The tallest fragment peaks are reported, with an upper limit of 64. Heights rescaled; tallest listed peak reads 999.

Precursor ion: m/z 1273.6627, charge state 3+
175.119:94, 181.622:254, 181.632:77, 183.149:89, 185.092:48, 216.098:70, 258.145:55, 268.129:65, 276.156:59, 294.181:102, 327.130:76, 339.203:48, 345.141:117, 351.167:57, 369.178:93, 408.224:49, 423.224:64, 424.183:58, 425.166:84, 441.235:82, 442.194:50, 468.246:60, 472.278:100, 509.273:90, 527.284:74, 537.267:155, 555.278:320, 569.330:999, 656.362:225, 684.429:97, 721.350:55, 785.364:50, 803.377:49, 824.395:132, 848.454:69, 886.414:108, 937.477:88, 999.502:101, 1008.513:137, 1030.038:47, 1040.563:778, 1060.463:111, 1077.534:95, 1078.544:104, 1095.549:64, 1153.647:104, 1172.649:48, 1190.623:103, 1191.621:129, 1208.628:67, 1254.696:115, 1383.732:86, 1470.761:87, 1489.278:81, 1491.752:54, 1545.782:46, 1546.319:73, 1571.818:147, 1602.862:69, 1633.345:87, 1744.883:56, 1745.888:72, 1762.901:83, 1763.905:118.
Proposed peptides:
- QSEPIPPVNTWEIASLPSTTVTSETLPSSLSPPVEK, very likely, 90%
PTMs: none
Error: +3.9 ppm
Intensity explained: 63%
Backbone bonds with an ion: 17 of 35
Residues the ladder does not order: Q1-S2, P6-V8, N9-I13, A14-L16, P17-V21, P27-L30, P33-V34, E35-K36
Annotation: 569.33 [y5] | 1040.56 [y10] | 555.28 [b5] | 656.36 [y6] | 537.27 [b5-18] | 1571.82 [y15] | 1763.91 [b16 isotope] | 345.14 [b3] | 1254.70 [y12] | 1153.65 [y11] | 294.18 [internal-PPV] | 472.28 [y4] | 509.27 [internal-PPVNT] | 1470.76 [y14] | 1383.73 [y13] | 425.17 [b4-17] | 1762.90 [b16] | 441.24 [internal-ETLP] | 327.13 [b3-18] | 527.28 [a5] | 1745.89 [b16-17] | 216.10 [b2] | 848.45 [b8] | 423.22 [internal-PPVE] | 276.16 [y2] | 424.18 [b4-18] | 1744.88 [b16-18] | 258.15 [y2-18] | 1491.75 [b13] | 442.19 [b4] | 408.22 [internal-PPVN] | 185.09 [internal-PS]

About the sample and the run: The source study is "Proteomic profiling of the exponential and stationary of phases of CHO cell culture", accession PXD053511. The sample was taken from Cricetulus griseus. The protein sample was treated with trypsin for digestion. The mass spectrometer used was Orbitrap Eclipse, with HCD as the fragmentation method.